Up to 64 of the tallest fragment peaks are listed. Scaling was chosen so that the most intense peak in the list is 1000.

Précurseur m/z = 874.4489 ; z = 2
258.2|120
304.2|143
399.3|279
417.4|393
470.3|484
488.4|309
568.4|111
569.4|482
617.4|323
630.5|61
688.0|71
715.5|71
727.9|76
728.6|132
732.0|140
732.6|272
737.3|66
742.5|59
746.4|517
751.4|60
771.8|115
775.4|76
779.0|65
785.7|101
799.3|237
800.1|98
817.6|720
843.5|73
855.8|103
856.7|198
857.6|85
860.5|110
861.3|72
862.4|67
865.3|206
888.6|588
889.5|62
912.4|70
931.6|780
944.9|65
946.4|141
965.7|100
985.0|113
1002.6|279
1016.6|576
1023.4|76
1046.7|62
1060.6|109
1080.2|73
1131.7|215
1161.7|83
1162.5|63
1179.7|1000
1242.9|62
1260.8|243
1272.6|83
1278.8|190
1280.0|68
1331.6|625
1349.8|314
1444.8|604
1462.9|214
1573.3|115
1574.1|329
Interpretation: (+57.02)-DILAVYQAAEEAIER
Estimated probability: 75%
Neutral mass: 1746.883 Da
Ion assignments: {"a2": 258.2, "y2": 304.2, "b3": 399.3, "y3": 417.4, "b4": 470.3, "y4": 488.4, "b5": 569.4, "y5": 617.4, "b6-NH3": 715.5, "y6-H2O": 728.6, "y13++": 732.0, "b6": 732.6, "y6": 746.4, "y7": 817.6, "b7-NH3": 843.5, "b7": 860.5, "b7 isotope": 861.3, "precursor-H2O++": 865.3, "y8": 888.6, "y8 isotope": 889.5, "b8": 931.6, "b9": 1002.6, "y9": 1016.6, "b10": 1131.7, "y10-H2O": 1161.7, "y10": 1179.7, "b11-H2O": 1242.9, "b11": 1260.8, "y11": 1278.8, "b12": 1331.6, "y12": 1349.8, "b13": 1444.8, "y13": 1462.9, "b14": 1574.1}

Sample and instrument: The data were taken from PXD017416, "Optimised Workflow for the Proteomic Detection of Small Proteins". Source organism: Bacillus subtilis subsp. subtilis str. 168. The peptides result from digestion with trypsin. Peptides were fragmented with CID. Fragment m/z values are accurate only to about 0.5.